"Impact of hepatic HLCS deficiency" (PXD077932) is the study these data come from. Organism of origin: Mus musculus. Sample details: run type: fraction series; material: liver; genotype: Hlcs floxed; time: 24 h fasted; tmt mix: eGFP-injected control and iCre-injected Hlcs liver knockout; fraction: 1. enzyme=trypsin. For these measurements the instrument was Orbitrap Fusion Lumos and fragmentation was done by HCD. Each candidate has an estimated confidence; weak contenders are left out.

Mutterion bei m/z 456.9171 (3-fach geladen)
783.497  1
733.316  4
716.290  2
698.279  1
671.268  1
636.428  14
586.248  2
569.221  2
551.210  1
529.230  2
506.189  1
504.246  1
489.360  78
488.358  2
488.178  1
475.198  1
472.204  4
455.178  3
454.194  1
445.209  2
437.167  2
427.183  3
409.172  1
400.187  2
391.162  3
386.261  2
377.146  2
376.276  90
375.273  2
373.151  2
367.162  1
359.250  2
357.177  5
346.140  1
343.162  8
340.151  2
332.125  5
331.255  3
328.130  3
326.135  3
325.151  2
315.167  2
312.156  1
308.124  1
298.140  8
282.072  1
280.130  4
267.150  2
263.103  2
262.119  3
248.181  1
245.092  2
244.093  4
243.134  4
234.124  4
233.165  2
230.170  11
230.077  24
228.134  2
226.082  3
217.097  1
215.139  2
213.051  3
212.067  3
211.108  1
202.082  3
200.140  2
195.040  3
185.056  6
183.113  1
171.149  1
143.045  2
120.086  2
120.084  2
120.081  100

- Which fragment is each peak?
  376.276: y_1 +K[+229.1629]; 489.360: y_2 +I; 636.428: y_3 +F; 783.497: y_4 +F; 230.077: b_2 +DN; 343.162: b_3 +L; 472.204: b_4 +E; 586.248: b_5 +N; 733.316: b_6 +F; 359.250: y_1-NH3; 212.067: b_2-H2O; 213.051: b_2-NH3; 325.151: b_3-H2O; 326.135: b_3-NH3; 454.194: b_4-H2O; 455.178: b_4-NH3; 569.221: b_5-NH3; 716.290: b_6-NH3; 202.082: a_2; 315.167: a_3; 200.140: int(NL-CO); 215.139: int(LE-CO); 226.082: int(EN-H2O); 228.134: int(NL); 234.124: int(NF-CO); 243.134: int(LE); 244.093: int(EN); 262.119: int(NF); 357.177: int(NLE); 373.151: int(ENF-H2O); 391.162: int(ENF); 504.246: int(LENF); 120.081: imm F; 230.170: tag ion

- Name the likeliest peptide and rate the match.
  DNLENFFIK[+229.1629] (confident, 99%)

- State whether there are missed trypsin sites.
  There are none.

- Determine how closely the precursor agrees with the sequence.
  The calculated m/z comes out at 456.9169, for an error of +0.5 ppm.

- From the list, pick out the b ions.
  b2, b3, b4, b5 and b6.